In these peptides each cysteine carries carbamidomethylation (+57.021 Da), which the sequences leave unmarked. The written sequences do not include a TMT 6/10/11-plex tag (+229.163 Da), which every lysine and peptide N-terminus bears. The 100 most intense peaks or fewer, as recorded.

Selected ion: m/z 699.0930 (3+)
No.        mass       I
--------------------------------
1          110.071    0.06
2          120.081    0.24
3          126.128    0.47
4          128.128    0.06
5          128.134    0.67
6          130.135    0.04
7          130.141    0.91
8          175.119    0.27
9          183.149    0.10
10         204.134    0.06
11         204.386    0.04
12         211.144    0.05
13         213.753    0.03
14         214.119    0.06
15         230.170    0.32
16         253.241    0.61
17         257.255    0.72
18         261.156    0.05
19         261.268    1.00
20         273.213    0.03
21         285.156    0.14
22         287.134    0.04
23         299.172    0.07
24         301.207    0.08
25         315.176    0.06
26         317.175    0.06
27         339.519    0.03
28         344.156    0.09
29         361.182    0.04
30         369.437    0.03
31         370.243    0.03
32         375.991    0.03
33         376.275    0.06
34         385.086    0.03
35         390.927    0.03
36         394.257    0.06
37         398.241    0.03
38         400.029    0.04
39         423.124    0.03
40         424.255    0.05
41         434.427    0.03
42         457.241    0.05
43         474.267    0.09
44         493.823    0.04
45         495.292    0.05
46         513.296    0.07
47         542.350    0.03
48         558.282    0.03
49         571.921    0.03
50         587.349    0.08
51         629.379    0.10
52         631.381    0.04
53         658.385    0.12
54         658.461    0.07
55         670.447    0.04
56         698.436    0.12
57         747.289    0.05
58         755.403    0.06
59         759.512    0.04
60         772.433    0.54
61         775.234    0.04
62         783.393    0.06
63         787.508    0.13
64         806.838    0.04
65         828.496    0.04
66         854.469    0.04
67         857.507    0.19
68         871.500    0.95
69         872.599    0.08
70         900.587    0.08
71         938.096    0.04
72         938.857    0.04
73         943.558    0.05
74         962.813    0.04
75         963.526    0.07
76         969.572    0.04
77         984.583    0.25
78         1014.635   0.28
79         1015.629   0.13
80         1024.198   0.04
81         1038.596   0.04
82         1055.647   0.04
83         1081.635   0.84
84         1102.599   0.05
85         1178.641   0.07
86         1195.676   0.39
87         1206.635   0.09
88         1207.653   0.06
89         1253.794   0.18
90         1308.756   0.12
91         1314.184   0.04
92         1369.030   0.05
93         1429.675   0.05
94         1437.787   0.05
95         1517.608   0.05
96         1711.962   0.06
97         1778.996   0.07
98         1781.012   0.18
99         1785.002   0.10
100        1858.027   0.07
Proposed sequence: AKEINPIVNAIIGER
Estimated confidence: almost certain
Next best: none in contention
Modified residues: only the fixed ones | Chemical formula: C88[13C]8H165N23[15N]2O26 | Monoisotopic mass: 2094.2567 Da | Precursor error: +0.2 ppm | From protein: Fatty acid amide hydrolase 2 (MGAL_10B065968, A0A8B6C851) | Location: 83-97 | Taxon: Mytilus galloprovincialis | Stretches of unproven order: G13-E14
Interpreted peaks: 871.500 [y8] | 130.141 [reporter] | 1081.635 [y10] | 128.134 [reporter] | 772.433 [y7] | 126.128 [reporter] | 1195.676 [y11] | 230.170 [intact tag] | 1014.635 [b5] | 175.119 [y1] | 984.583 [y9] | 285.156 [internal VNA] | 787.508 [b3] | 1308.756 [y12] | 658.385 [y6] | 183.149 [internal PI-CO] | 474.267 [y4] | 344.156 [y3-NH3] | 900.587 [b4] | 301.207 [b1] | 872.599 [a4] | 587.349 [y5] | 658.461 [b2] | 1178.641 [y11-NH3] | 299.172 [internal NAI] | 128.128 [reporter] | 755.403 [y7-NH3] | 214.119 [internal VN] | 394.257 [b3^2+] | 457.241 [y4-NH3] | 495.292 [internal PIVNA] | 211.144 [internal PI] | 424.255 [internal NPIV] | 854.469 [y8-NH3] | 361.182 [y3] | 130.135 [reporter] | 287.134 [y2-NH3] | 759.512 [a3] | 273.213 [a1] | 398.241 [internal IVNA]

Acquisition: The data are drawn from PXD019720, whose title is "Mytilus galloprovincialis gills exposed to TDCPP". This sample is of Mytilus galloprovincialis origin. Conditions of this sample: run type: fraction series; material: gills; mixed conditions: control, solvent control (acetone) and TDCPP 10 µg/L at 7 and 28 days; extract: high pH reversed-phase peptide fraction; fraction: fraction 7. enzyme=trypsin. Data were collected on LTQ Orbitrap Elite.